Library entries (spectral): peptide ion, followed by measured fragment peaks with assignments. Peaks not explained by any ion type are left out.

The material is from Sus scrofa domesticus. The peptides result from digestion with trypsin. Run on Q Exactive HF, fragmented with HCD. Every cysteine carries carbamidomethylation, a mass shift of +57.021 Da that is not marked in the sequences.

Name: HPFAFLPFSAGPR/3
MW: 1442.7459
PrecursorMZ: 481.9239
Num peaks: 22
110.07 13 H immonium
120.08 100 F immonium
175.12 26 y1
217.13 31 internal PF-CO
235.12 20 b2
245.13 13 internal PF
255.14 16 y2-NH3
312.17 15 y3-NH3
316.17 18 internal PFA
329.19 22 y3
332.16 14 internal PFS
364.18 23 b3-H2O
400.23 22 y4
453.22 15 b4
487.26 70 y5
572.30 12 a5
582.28 28 b5-H2O
600.29 25 b5
634.33 46 y6
695.37 11 b6-H2O
713.38 27 b6
731.39 64 y7
Certainty: confident

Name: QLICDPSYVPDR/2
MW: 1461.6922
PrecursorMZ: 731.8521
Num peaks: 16
175.12 25 y1
197.13 11 internal VP
214.15 36 a2
224.14 18 b2-H2O
225.12 5 b2-NH3
242.15 23 b2
276.06 6 internal CD
355.23 6 b3
370.17 6 y3-NH3
387.20 21 y3
612.28 8 b5-H2O
722.84 15 prec-H2O²⁺
833.41 100 y7
948.43 8 y8
1108.46 22 y9
1221.55 21 y10
Certainty: confident

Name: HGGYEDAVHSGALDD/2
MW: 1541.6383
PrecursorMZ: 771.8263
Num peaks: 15
110.07 100 H immonium
136.08 8 Y immonium
195.09 27 b2
225.10 12 internal HS
527.22 16 b10²⁺
546.73 14 b11-H2O²⁺
555.73 15 b11²⁺
577.25 15 y6
591.25 22 b12²⁺
647.80 9 b13²⁺
659.24 12 b6
730.28 18 b7
801.35 11 a8
829.35 34 b8
966.41 11 b9
Certainty: confident

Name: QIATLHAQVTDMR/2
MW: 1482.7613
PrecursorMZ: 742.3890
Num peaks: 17
110.07 28 H immonium
175.12 16 y1
214.16 20 a2
242.15 7 b2
306.16 100 y2
397.21 7 b4-NH3
479.23 14 y8²⁺
647.36 11 b6-NH3
733.38 18 prec-H2O²⁺
733.87 18 prec-NH3²⁺
749.36 17 y6
820.39 45 y7
957.46 44 y8
1070.54 18 y9
1161.59 9 b11-NH3
1171.59 14 y10
1242.62 23 y11
Certainty: confident